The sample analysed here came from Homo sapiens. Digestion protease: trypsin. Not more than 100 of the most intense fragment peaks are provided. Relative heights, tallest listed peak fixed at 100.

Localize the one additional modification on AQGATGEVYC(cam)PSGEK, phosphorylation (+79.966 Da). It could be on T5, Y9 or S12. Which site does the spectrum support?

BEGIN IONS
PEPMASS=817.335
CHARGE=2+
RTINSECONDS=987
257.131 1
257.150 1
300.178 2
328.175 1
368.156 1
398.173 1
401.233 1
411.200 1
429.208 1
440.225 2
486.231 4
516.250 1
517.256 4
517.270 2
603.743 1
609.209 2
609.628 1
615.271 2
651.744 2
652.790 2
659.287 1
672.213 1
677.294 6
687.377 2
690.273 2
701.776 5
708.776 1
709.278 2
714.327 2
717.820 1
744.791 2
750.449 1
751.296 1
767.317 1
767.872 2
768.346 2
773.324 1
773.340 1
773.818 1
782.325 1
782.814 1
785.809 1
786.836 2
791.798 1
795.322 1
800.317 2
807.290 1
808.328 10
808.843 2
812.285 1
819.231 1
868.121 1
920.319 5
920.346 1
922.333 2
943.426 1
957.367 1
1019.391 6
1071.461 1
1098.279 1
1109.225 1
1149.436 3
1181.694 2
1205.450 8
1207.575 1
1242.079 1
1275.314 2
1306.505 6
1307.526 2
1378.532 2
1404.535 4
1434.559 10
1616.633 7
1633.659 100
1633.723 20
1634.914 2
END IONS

Looking at y5 at 517.256, y6 at 677.294 and b9 at 957.367, the match is with Y9, not with S12. Evidence: y7 at 920.319, y8 at 1019.391 and y10 at 1205.450. Fits Y9. Does not fit T5. AQGATGEVY(ph)C(cam)PSGEK, with Y9 as the site.

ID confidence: 99%
Fragment ions:
* 1633.659 = parent
* 1434.559 = y13
* 808.328 = parent-H2O^2
* 1205.450 = y10
* 1019.391 = y8
* 1306.505 = y11
* 677.294 = y6
* 920.319 = y7
* 517.256 = y5
* 486.231 = b6
* 709.278 = y13-NH3^2
* 615.271 = b7
* 768.346 = parent-H3PO4^2
* 429.208 = b5
* 957.367 = b9
* 411.200 = b5-H2O
* 659.287 = y6-H2O
* 708.776 = y13-H2O^2